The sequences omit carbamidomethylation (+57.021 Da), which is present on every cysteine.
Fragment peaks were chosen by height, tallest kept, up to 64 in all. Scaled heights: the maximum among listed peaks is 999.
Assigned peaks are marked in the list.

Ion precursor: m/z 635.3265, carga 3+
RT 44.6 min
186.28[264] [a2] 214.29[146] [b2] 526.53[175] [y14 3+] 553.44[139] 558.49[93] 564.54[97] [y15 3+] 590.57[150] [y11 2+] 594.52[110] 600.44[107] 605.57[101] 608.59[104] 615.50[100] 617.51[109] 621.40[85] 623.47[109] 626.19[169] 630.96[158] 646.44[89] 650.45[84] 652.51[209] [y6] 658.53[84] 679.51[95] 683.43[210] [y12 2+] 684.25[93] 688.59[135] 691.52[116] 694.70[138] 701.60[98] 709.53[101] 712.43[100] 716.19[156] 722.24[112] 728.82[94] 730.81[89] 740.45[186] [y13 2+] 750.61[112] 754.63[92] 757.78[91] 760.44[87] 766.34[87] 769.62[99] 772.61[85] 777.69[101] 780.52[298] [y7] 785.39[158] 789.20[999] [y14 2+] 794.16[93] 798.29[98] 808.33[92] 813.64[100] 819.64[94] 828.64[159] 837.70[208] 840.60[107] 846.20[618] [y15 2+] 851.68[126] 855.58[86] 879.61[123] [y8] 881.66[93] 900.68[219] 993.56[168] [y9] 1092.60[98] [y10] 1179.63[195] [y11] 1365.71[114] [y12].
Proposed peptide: NVNPNWSVNVKTTSTSR 0.99
Modifications: none
Molecular formula: C80H130N26O28
Theoretical neutral mass: 1902.9548 Da
Mass error: +1.5 ppm
Species: Pogona vitticeps
Order not shown by the fragments: N1-V2, T12-R17

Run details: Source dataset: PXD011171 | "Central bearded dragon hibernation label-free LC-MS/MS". Organism(s): Pogona vitticeps. Protein digestion was performed with trypsin. The experiment used Orbitrap Fusion Lumos as its mass spectrometer. Fragment m/z values are accurate only to about 0.5.